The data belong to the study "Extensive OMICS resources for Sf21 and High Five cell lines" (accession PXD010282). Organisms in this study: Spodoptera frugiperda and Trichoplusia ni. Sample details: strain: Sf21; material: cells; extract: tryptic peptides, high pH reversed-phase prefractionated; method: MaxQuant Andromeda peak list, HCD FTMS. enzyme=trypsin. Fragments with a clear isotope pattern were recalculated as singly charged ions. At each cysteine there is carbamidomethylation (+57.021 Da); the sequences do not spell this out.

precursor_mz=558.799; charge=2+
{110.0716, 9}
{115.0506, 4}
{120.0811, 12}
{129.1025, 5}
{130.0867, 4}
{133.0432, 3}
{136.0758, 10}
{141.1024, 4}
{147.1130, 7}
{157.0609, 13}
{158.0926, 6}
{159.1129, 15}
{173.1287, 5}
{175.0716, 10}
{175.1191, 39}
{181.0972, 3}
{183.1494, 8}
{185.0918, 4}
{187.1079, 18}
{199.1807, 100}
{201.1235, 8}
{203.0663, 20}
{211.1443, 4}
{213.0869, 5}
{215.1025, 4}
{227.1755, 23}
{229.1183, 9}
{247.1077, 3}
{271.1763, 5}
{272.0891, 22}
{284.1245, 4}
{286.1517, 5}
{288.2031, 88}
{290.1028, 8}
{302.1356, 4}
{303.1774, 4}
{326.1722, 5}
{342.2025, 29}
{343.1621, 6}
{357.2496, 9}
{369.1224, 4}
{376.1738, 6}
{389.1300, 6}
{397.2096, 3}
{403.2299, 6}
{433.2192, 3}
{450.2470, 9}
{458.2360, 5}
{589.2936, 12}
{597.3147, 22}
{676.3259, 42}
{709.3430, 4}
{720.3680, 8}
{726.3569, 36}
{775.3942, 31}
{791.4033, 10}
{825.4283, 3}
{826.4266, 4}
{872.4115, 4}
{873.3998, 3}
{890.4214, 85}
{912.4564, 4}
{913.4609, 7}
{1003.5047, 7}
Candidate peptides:
* LIDVSGEDLR (99%)
Share of listed intensity explained: 63%
Bonds covered: 8 of 9
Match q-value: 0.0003
From protein: SFRICE_004378 (LOC118263119, A0A2H1WPJ0)
Measured neutral mass: 1115.583 Da
Peak annotations: 199.1807 is a2 | 288.2031 is y2 | 890.4214 is y8 | 676.3259 is y6 | 175.1191 is y1 | 775.3942 is y7 | 342.2025 is b3 | 227.1755 is b2 | 187.1079 is internal VS | 159.1129 is internal VS-CO | 589.2936 is y5 | 229.1183 is internal ID | 201.1235 is internal ID-CO | 1003.5047 is y9 | 158.0926 is y1-NH3 | 403.2299 is y3 | 389.1300 is internal SGED | 271.1763 is y2-NH3 | 284.1245 is internal DVS-H2O | 872.4115 is y8-H2O | 215.1025 is internal DV | 302.1356 is internal DVS | 873.3998 is y8-NH3